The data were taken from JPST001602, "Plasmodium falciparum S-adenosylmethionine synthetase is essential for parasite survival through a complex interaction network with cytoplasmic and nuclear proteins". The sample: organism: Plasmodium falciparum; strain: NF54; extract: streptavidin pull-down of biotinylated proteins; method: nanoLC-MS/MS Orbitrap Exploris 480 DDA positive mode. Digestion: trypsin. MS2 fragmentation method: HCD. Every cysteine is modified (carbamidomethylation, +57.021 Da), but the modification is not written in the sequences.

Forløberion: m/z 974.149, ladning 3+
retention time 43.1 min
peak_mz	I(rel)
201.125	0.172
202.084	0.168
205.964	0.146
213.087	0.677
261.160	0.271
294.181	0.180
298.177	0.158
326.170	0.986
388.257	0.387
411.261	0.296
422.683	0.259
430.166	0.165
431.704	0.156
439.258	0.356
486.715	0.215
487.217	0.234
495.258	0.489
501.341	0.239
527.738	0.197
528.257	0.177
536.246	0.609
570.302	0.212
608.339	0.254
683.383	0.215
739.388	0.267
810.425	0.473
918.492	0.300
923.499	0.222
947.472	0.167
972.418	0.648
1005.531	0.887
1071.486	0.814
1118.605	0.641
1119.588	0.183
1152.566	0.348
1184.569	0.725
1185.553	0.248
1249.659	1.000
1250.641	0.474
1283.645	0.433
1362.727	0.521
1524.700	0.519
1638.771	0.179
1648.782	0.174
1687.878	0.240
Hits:
#1 HYNISNDQVLVIGDAENDIAMLSNFK | confident
Chemical formula: C127H198N34O43S; Explained intensity: 44%; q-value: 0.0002; Residues whose order the peaks leave open: H1-I4, S5-D7, G13-E16, N17-D18, S23-N24, F25-K26
Marked peaks: {"y2+ +FK": 294.18, "y4+ +SN": 495.26, "y5+ +L": 608.34, "y6+ +M": 739.39, "y7+ +A": 810.43, "y8+ +I": 923.50, "y10+ +ND": 1152.57, "y14+": 1524.70, "b4+": 528.26, "b7++ +SND": 422.68, "b8+ +Q": 972.42, "b8++": 486.72, "b9+ +V": 1071.49, "b9++": 536.25, "b10+ +L": 1184.57, "b11+ +V": 1283.65, "b9-NH3++": 527.74, "int IS": 201.13, "int SN": 202.08, "b8++ isotope": 487.22}
Likely also present: LFPDIIMISSTNDIIQK [z=2] - b2+ 261.16, y3+ 388.26, y4+ 501.34, y8+ 918.49, y10+ 1118.61, y12+ 1362.73